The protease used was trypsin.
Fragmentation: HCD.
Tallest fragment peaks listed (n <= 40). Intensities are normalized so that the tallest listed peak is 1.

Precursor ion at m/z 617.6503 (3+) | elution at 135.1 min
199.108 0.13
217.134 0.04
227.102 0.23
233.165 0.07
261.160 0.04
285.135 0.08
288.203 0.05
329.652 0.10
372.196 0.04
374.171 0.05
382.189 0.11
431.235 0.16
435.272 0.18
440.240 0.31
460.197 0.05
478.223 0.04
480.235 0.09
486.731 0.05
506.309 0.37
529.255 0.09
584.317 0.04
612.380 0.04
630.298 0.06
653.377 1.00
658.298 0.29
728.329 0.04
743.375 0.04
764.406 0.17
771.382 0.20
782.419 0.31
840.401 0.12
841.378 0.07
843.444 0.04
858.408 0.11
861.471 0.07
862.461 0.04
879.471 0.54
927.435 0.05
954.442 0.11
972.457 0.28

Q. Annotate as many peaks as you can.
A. 199.11 (internal-PE-CO), 217.13 (a2), 227.10 (internal-PE), 233.17 (internal-FL-CO), 261.16 (internal-FL), 285.14 (internal-FH), 288.20 (y2), 329.65 (b5(2+)), 374.17 (internal-PEF), 382.19 (b3), 431.24 (y7-H2O(2+)), 435.27 (y3), 440.24 (y7(2+)), 478.22 (b8-NH3(2+)), 486.73 (b8(2+)), 506.31 (y4), 529.26 (b4), 653.38 (y5), 658.30 (b5), 764.41 (y6-H2O), 771.38 (b6), 782.42 (y6), 840.40 (b7-H2O), 858.41 (b7), 879.47 (y7), 954.44 (b8-H2O), 972.46 (b8)

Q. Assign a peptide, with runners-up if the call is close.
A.
#1 PFHFQ[Deamidated]ISNPEFAFLR: 99%

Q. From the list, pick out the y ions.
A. y2, y3, y4, y5, y6 and y7.

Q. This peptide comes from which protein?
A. 1-phosphatidylinositol 4,5-bisphosphate phosphodiesterase gamma-1 (PLCG1, P19174), residues 1144 to 1158.

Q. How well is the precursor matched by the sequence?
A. The m/z should be 617.6457 in theory, so the error is +7.5 ppm.